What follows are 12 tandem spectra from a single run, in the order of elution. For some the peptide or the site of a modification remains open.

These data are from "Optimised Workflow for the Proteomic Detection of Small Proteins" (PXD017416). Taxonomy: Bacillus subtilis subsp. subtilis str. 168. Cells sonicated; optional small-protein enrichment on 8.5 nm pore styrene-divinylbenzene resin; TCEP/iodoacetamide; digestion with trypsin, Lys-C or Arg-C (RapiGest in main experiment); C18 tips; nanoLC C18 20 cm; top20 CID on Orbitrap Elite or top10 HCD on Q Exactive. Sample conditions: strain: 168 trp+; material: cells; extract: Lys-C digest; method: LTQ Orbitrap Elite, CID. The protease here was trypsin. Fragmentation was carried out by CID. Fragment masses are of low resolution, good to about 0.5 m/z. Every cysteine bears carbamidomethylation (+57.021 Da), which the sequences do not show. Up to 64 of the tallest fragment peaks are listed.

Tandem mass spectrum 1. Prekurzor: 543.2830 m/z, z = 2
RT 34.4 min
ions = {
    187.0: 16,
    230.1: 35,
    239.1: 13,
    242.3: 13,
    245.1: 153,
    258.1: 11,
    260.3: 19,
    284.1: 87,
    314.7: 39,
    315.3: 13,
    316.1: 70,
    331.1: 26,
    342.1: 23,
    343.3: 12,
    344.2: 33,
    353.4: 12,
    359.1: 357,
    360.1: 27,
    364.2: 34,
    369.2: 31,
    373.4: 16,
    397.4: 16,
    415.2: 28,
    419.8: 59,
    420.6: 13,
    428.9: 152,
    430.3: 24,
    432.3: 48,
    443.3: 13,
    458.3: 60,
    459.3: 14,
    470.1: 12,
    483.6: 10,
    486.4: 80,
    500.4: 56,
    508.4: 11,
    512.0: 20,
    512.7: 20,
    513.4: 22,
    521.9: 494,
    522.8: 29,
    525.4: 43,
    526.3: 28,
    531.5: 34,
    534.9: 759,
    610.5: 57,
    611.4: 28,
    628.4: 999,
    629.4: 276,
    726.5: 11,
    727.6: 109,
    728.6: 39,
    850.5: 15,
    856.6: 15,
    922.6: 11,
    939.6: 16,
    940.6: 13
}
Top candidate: [Carbamyl]-ADEVPVREK
ID confidence: 0.90
Calculated mass: 1084.5513 Da
Taxon: Bacillus subtilis
Order not shown by the fragments: R7-K9
Assigned peaks: 230.1 is b2 | 314.7 is y5^2+ | 331.1 is a3 | 359.1 is b3 | 360.1 is b3 isotope | 415.2 is y3-NH3 | 419.8 is y7-H2O^2+ | 428.9 is y7^2+ | 430.3 is a4 | 432.3 is y3 | 458.3 is b4 | 459.3 is b4 isotope | 486.4 is y8^2+ | 513.4 is y4-H2O | 531.5 is y4 | 610.5 is y5-H2O | 628.4 is y5 | 629.4 is y5 isotope | 727.6 is y6 | 728.6 is y6 isotope

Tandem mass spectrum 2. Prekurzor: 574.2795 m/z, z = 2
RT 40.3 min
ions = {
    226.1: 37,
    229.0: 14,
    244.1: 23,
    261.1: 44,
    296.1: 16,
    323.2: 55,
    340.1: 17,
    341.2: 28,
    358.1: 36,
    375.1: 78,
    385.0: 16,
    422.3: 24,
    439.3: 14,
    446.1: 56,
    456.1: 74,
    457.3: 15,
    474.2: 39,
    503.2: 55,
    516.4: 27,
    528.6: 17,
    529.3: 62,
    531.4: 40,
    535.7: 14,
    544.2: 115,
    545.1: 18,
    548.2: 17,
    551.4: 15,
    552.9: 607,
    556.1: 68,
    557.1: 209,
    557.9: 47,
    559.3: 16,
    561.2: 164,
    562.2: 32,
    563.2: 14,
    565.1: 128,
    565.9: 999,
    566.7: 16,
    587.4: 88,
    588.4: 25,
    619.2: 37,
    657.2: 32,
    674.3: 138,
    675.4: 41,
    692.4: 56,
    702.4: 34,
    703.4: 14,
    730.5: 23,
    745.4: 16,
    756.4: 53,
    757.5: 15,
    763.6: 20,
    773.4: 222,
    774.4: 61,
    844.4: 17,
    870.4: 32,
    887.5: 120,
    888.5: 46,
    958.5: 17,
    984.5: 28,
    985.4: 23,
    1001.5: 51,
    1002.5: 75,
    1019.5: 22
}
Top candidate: [Carbamyl]-MRDDIVNNK
ID confidence: 0.85
Calculated mass: 1146.5452 Da
Taxon: Bacillus subtilis
Order not shown by the fragments: M1-D3
Assigned peaks: 244.1 is y2-NH3 | 261.1 is y2 | 358.1 is y3-NH3 | 375.1 is y3 | 446.1 is b3 | 474.2 is y4 | 544.2 is b4-NH3 | 545.1 is b4-NH3 isotope | 561.2 is b4 | 562.2 is b4 isotope | 565.1 is parent-H2O^2+ | 587.4 is y5 | 588.4 is y5 isotope | 657.2 is b5-NH3 | 674.3 is b5 | 675.4 is b5 isotope | 702.4 is y6 | 703.4 is y6 isotope | 756.4 is b6-NH3 | 757.5 is b6-NH3 isotope | 773.4 is b6 | 774.4 is b6 isotope | 870.4 is b7-NH3 | 887.5 is b7 | 888.5 is b7 isotope | 984.5 is b8-NH3 | 1001.5 is b8

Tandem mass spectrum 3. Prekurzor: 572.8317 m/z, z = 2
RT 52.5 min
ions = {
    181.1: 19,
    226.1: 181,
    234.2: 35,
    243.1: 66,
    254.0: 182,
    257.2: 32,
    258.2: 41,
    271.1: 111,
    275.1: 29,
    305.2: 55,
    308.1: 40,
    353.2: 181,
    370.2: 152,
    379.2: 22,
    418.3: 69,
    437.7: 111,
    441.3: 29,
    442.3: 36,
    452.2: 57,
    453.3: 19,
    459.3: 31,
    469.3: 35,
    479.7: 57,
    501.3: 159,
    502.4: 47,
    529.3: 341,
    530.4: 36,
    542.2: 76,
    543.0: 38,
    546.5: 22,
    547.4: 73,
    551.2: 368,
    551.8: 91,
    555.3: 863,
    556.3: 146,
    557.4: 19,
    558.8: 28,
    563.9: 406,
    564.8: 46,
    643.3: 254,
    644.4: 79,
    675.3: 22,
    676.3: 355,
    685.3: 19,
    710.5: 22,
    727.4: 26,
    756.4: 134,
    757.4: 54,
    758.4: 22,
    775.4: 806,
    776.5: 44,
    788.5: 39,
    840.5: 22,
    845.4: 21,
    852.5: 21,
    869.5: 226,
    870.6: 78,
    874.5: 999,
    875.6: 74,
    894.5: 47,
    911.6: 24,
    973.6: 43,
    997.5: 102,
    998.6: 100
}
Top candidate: [Carbamyl]-KVVVEEIASK
ID confidence: 0.70
Other contenders: K[Carbamyl]VVVEEIASK, 0.20
The doubt is over which residue is modified.
Taxon: Bacillus subtilis
Assigned peaks for the leading candidate: 234.2 is y2 | 243.1 is a2 | 254.0 is b2-NH3 | 271.1 is b2 | 305.2 is y3 | 353.2 is b3-NH3 | 370.2 is b3 | 418.3 is y4 | 437.7 is y8^2+ | 441.3 is a4 | 469.3 is b4 | 547.4 is y5 | 563.9 is parent-H2O^2+ | 676.3 is y6 | 727.4 is b6 | 775.4 is y7 | 776.5 is y7 isotope | 840.5 is b7 | 874.5 is y8 | 875.6 is y8 isotope | 894.5 is b8-NH3 | 911.6 is b8 | 973.6 is y9 | 998.6 is b9

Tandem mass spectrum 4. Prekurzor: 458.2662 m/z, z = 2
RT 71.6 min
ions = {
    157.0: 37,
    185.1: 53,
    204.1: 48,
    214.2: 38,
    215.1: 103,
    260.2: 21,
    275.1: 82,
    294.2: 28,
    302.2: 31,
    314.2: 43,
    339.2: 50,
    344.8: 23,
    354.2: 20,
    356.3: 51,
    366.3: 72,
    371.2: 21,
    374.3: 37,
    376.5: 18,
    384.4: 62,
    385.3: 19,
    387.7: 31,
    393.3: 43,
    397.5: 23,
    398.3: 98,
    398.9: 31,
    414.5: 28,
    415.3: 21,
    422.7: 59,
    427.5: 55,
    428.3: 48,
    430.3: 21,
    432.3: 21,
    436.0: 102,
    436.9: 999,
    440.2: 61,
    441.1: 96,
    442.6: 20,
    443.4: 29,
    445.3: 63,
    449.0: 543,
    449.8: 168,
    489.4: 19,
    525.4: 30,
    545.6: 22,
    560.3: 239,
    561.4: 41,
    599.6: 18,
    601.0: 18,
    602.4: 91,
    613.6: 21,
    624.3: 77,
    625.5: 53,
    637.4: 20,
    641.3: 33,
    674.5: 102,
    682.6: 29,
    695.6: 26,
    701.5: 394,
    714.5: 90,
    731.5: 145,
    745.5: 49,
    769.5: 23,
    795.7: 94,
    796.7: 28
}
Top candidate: ALK[Carbamyl]DAVAGK
ID confidence: 0.90
Calculated mass: 914.5185 Da
Taxon: Bacillus subtilis
Order not shown by the fragments: A1-L2
Assigned peaks: 185.1 is b2 | 204.1 is y2 | 275.1 is y3 | 339.2 is b3-NH3 | 356.3 is b3 | 366.3 is y7^2+ | 374.3 is y4 | 445.3 is y5 | 449.0 is parent-H2O^2+ | 525.4 is b5-NH3 | 560.3 is y6 | 561.4 is y6 isotope | 624.3 is b6-NH3 | 641.3 is b6 | 714.5 is y7-NH3 | 731.5 is y7 | 769.5 is b8

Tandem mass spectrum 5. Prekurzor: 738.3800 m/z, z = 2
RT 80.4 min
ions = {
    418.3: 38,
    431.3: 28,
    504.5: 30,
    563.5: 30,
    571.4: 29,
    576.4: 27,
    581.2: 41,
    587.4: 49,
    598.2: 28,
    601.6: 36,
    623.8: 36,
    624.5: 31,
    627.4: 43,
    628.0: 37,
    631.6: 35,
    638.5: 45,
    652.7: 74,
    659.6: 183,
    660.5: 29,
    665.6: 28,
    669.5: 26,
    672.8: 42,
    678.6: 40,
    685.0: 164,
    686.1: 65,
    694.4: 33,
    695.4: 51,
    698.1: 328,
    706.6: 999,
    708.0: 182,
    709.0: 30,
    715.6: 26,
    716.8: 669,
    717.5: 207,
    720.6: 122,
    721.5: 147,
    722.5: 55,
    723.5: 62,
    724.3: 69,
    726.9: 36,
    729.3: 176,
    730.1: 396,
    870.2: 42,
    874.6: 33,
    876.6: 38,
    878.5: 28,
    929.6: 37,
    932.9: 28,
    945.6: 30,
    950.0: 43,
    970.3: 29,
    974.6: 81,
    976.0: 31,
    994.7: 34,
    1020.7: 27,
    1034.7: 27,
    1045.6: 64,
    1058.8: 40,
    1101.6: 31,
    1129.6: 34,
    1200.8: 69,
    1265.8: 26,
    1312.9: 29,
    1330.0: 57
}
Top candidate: [Carbamyl]-DRIGLAM[Oxidation]IEAAEK
ID confidence: 0.60
Assigned peaks: 418.3 is y4 | 598.2 is b5 | 659.6 is y12^2+ | 669.5 is b6 | 729.3 is parent-H2O^2+ | 878.5 is y8 | 929.6 is b8 | 974.6 is y9-NH3 | 1129.6 is b10 | 1200.8 is b11

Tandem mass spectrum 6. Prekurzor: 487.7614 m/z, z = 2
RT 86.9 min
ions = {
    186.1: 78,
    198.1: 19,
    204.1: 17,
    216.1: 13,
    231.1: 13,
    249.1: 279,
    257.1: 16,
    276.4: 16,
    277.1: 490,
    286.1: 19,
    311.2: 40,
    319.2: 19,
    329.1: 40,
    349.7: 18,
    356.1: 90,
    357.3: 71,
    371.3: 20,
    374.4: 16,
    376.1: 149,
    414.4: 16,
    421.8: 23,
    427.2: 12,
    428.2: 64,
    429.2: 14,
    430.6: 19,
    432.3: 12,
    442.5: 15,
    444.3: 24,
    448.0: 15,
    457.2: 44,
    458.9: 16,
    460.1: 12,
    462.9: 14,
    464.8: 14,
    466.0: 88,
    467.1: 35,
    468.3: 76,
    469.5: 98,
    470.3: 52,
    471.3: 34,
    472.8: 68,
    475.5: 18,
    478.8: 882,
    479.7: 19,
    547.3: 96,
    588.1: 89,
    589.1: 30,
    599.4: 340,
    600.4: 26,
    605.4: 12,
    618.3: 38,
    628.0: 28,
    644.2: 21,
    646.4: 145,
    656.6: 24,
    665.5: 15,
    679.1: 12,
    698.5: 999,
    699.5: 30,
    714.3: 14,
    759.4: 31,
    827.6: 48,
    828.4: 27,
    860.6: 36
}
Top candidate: [Carbamyl]-ATLVDIDGK
ID confidence: 0.85
Calculated mass: 973.5080 Da
Taxon: Bacillus subtilis
Order not shown by the fragments: D5-G8
Assigned peaks: 186.1 is y2-H2O | 311.2 is b3-H2O | 329.1 is b3 | 428.2 is b4 | 429.2 is b4 isotope | 478.8 is parent-H2O^2+ | 547.3 is y5 | 646.4 is y6 | 759.4 is y7 | 828.4 is b8 | 860.6 is y8

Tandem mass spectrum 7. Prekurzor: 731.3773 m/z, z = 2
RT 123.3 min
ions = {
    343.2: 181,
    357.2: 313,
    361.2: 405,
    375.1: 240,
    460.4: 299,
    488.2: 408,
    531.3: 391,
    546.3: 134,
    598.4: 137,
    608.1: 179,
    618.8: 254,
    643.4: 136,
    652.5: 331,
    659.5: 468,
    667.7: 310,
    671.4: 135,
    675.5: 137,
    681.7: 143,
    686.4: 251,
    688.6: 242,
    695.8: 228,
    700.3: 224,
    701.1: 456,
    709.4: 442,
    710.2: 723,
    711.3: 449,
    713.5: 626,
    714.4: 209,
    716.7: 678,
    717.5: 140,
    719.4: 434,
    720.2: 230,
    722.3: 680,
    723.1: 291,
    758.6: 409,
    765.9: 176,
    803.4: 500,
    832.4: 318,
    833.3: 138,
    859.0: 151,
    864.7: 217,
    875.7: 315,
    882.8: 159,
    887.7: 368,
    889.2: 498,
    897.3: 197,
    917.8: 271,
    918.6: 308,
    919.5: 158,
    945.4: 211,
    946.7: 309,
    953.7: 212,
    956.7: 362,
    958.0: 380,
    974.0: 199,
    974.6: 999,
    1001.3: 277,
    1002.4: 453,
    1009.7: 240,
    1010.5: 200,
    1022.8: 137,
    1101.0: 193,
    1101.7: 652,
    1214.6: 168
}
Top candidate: [Carbamyl]-DTDLSEVQAVLTK
ID confidence: 0.85
Calculated mass: 1460.7359 Da
Taxon: Bacillus subtilis
Order not shown by the fragments: T2-D3, T12-K13
Assigned peaks: 343.2 is y3-H2O | 357.2 is b3-H2O | 361.2 is y3 | 375.1 is b3 | 460.4 is y4 | 488.2 is b4 | 531.3 is y5 | 652.5 is y12^2+ | 659.5 is y6 | 686.4 is b6-H2O | 722.3 is parent-H2O^2+ | 758.6 is y7 | 803.4 is b7 | 887.7 is y8 | 974.6 is y9 | 1002.4 is b9 | 1101.7 is b10 | 1214.6 is b11

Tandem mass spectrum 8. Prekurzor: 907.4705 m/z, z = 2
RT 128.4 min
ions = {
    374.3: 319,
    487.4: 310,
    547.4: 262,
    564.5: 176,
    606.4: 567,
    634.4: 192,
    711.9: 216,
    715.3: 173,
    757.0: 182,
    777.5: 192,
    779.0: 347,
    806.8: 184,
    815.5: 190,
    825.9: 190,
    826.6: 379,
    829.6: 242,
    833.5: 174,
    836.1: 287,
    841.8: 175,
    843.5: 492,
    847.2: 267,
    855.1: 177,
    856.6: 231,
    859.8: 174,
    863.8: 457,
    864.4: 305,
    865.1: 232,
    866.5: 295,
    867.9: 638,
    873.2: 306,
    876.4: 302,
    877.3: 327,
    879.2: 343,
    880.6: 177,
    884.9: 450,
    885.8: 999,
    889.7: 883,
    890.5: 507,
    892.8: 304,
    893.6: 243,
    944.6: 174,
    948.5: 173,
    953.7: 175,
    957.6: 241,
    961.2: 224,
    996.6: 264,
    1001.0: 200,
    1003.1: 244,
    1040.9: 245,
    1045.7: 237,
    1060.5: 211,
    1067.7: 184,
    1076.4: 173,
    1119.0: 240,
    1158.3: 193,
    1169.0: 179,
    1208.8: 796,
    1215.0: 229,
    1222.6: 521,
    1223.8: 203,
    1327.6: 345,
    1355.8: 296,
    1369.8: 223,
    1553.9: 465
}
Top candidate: [Carbamyl]-TISNFYTTNEILLNK
ID confidence: 0.85
Calculated mass: 1812.9258 Da
Taxon: Bacillus subtilis
Order not shown by the fragments: T1-I2, S3-N4, N9-I11, N14-K15
Assigned peaks: 374.3 is y3 | 487.4 is y4 | 606.4 is b5 | 779.0 is y13^2+ | 843.5 is y7 | 944.6 is y8 | 1045.7 is y9 | 1208.8 is y10 | 1327.6 is b11 | 1355.8 is y11 | 1553.9 is b13

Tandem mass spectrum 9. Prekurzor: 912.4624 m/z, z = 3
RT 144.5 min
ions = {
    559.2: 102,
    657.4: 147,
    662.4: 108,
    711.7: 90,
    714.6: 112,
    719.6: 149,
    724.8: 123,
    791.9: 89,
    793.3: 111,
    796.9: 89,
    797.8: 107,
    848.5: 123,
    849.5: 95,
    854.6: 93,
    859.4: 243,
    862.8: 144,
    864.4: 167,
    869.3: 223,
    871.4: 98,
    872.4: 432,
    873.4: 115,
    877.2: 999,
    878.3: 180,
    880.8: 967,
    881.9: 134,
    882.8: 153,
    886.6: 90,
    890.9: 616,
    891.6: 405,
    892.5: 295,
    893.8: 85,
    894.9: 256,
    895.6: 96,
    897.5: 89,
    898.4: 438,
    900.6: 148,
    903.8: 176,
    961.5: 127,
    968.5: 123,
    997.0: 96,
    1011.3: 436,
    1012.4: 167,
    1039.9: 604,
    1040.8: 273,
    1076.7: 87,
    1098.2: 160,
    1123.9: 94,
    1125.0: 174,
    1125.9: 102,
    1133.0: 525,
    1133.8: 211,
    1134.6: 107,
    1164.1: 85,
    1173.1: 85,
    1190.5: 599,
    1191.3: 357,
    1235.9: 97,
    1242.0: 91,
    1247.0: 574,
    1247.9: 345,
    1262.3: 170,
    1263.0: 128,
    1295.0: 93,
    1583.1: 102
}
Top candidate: NKIDWGPVN[Deamidated]QPISEEAFERLYTK
ID confidence: 0.50
Other contenders: NKIDWGPVNQ[Deamidated]PISEEAFERLYTK, 0.30
The doubt is over which residue is modified.
Taxon: Bacillus subtilis
Assigned peaks for the leading candidate: 657.4 is b5 | 662.4 is y5-H2O | 791.9 is y13^2+ | 1011.3 is y17^2+ | 1039.9 is y18^2+ | 1133.0 is y19^2+ | 1190.5 is y20^2+ | 1247.0 is y21^2+ | 1295.0 is b22^2+

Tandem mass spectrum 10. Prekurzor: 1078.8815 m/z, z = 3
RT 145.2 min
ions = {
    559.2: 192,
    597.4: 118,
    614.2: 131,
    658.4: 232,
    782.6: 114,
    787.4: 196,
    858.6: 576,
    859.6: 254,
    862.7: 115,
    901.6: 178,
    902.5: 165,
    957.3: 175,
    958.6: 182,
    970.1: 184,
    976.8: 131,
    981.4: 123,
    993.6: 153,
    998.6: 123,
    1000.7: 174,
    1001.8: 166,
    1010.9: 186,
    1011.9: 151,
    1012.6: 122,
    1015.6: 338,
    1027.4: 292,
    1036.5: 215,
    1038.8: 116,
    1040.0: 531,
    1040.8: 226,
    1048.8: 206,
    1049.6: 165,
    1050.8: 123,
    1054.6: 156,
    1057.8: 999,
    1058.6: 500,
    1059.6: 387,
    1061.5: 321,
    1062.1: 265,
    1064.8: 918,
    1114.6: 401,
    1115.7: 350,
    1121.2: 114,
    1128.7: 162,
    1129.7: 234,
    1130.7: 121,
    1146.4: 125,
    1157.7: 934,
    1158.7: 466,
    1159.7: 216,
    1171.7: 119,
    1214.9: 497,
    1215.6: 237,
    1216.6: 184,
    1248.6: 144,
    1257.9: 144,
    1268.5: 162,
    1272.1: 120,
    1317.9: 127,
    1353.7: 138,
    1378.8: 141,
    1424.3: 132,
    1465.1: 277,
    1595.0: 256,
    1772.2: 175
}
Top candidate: unidentified

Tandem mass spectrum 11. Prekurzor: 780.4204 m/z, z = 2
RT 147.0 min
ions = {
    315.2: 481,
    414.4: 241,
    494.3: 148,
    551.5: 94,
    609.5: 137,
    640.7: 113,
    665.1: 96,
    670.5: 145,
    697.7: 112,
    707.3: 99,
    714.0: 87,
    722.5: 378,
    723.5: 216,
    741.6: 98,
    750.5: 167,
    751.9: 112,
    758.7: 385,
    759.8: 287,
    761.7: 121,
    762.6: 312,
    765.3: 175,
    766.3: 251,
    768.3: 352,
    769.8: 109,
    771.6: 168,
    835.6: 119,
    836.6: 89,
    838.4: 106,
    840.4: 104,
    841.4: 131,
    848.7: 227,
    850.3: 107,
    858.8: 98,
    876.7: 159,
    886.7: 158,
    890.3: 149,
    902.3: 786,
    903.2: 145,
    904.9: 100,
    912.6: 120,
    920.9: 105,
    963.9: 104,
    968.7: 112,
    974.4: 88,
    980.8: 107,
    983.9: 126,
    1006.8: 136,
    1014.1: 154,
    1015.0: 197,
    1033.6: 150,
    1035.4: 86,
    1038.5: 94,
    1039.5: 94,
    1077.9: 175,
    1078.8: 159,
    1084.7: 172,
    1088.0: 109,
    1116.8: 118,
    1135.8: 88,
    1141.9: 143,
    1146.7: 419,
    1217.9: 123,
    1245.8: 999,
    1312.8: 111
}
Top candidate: [Carbamyl]-EGLTFDDVLLVPAK
ID confidence: 0.40
Assigned peaks: 315.2 is y3 or a3 | 414.4 is y4 | 609.5 is y11^2+ | 640.7 is y6 | 771.6 is parent-H2O^2+ | 1033.6 is b9 | 1116.8 is y10 | 1146.7 is b10 | 1217.9 is y11 | 1245.8 is b11 | 1312.8 is y12-H2O

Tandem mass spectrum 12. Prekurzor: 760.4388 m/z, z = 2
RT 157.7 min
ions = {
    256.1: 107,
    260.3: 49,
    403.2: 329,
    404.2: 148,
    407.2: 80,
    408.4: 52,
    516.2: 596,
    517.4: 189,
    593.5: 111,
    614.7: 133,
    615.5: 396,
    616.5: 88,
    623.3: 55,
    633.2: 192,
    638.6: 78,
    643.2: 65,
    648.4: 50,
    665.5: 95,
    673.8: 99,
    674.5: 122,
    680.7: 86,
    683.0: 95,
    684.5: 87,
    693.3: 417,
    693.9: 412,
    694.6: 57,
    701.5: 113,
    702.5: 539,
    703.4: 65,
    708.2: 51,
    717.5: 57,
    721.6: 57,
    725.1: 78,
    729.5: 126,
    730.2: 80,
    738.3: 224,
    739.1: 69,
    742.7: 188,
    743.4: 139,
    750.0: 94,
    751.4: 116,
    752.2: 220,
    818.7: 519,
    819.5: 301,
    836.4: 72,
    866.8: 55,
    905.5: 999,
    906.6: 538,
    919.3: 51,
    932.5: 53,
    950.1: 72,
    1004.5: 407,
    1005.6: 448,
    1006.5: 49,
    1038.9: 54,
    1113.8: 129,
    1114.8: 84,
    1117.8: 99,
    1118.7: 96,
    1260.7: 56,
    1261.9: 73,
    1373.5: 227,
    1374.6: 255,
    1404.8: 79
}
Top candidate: [Carbamyl]-IVFIVSPQWFIK
ID confidence: 0.90
Calculated mass: 1518.8599 Da
Taxon: Bacillus subtilis
Order not shown by the fragments: I1-V2, I11-K12
Assigned peaks: 256.1 is b2 | 260.3 is y2 | 403.2 is b3 | 407.2 is y3 | 516.2 is b4 | 517.4 is b4 isotope | 593.5 is y4 | 615.5 is b5 | 616.5 is b5 isotope | 633.2 is y10^2+ | 674.5 is a6 | 684.5 is b6-H2O | 702.5 is b6 | 721.6 is y5 | 751.4 is parent-H2O^2+ | 818.7 is y6 | 819.5 is y6 isotope | 905.5 is y7 | 906.6 is y7 isotope | 1004.5 is y8 | 1113.8 is b9 | 1114.8 is b9 isotope | 1117.8 is y9 | 1260.7 is b10